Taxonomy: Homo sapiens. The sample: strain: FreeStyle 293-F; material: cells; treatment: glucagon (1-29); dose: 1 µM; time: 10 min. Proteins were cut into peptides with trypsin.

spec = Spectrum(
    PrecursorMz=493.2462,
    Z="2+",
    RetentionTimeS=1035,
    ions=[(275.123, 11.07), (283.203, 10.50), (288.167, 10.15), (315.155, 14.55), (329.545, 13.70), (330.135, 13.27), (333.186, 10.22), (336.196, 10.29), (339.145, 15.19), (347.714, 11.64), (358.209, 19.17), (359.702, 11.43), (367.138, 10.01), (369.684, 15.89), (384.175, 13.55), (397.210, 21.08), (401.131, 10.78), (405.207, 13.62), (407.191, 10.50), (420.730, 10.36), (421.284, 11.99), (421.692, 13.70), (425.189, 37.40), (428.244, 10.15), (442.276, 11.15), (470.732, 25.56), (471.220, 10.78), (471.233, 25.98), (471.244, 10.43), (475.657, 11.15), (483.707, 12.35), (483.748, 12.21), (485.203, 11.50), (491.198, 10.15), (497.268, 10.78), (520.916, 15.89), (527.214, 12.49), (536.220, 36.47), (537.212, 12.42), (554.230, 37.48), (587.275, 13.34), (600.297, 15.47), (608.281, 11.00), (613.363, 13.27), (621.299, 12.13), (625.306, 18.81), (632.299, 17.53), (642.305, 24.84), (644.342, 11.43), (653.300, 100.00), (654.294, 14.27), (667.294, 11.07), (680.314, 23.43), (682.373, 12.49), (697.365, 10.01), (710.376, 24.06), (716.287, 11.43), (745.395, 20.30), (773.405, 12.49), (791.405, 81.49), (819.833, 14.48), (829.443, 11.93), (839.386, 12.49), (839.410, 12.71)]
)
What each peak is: y2 333.186 | b3 339.145 | b5-H2O 536.220 | b5-NH3 537.212 | b5 554.230 | a6 625.306 | b6 653.300 | y7-H2O 773.405 | y7 791.405 | b7 839.386
Matches:
* [+57.0215]-HGSSQVWK (very low)